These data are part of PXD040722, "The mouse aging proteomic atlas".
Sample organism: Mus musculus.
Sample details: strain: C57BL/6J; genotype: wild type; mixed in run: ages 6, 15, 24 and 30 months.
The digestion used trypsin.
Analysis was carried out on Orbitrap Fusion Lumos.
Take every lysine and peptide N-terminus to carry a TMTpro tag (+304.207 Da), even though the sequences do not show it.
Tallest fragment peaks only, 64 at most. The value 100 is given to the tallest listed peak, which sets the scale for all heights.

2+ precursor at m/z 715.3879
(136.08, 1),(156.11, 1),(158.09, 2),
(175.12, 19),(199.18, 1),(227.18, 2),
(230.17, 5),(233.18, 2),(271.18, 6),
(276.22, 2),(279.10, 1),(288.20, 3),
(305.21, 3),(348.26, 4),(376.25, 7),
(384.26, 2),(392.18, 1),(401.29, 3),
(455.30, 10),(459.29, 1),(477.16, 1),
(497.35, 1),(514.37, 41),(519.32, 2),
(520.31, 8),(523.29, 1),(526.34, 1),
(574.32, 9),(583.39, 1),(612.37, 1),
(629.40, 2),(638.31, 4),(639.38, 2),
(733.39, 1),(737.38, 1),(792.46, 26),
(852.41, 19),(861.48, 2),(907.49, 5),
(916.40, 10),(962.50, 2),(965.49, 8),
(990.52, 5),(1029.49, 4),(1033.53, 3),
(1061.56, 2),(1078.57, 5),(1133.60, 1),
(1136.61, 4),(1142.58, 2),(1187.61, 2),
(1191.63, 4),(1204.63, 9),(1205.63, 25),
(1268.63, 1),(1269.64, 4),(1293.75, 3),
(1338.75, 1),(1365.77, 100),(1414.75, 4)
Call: AM[Oxidation]DYDLLLR
Match confidence: very strong, 99%
Other possibilities: nothing close
Modified residues: oxidation on M2
Calculated monoisotopic mass: 1428.7607 Da
Bonds covered: 8 of 8
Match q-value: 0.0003
Taxon: Mus musculus
Measured neutral mass: 1428.761 Da
Order taken from the database: none
Fragment annotation:
(136.08, 1) immonium Y,(156.11, 1) ?,(158.09, 2) y1-NH3,
(175.12, 19) y1,(199.18, 1) ?,(227.18, 2) ?,
(230.17, 5) ?,(233.18, 2) ?,(271.18, 6) y2-NH3,
(276.22, 2) ?,(279.10, 1) ?,(288.20, 3) y2,
(305.21, 3) whole tag,(348.26, 4) a1,(376.25, 7) b1,
(384.26, 2) y3-NH3,(392.18, 1) internal-YDL,(401.29, 3) y3,
(455.30, 10) ?,(459.29, 1) b2-CH4SO,(477.16, 1) ?,
(497.35, 1) y4-NH3,(514.37, 41) y4,(519.32, 2) ?,
(520.31, 8) ?,(523.29, 1) b2,(526.34, 1) ?,
(574.32, 9) b3-CH4SO,(583.39, 1) ?,(612.37, 1) y5-NH3,
(629.40, 2) y5,(638.31, 4) b3,(639.38, 2) ?,
(733.39, 1) ?,(737.38, 1) b4-CH4SO,(792.46, 26) y6,
(852.41, 19) b5-CH4SO,(861.48, 2) ?,(907.49, 5) y7,
(916.40, 10) b5,(962.50, 2) ?,(965.49, 8) b6-CH4SO,
(990.52, 5) y8-CH4SO,(1029.49, 4) b6,(1033.53, 3) ?,
(1061.56, 2) ?,(1078.57, 5) b7-CH4SO,(1133.60, 1) ?,
(1136.61, 4) ?,(1142.58, 2) b7,(1187.61, 2) ?,
(1191.63, 4) ?,(1204.63, 9) ?,(1205.63, 25) ?,
(1268.63, 1) ?,(1269.64, 4) ?,(1293.75, 3) ?,
(1338.75, 1) ?,(1365.77, 100) ?,(1414.75, 4) ?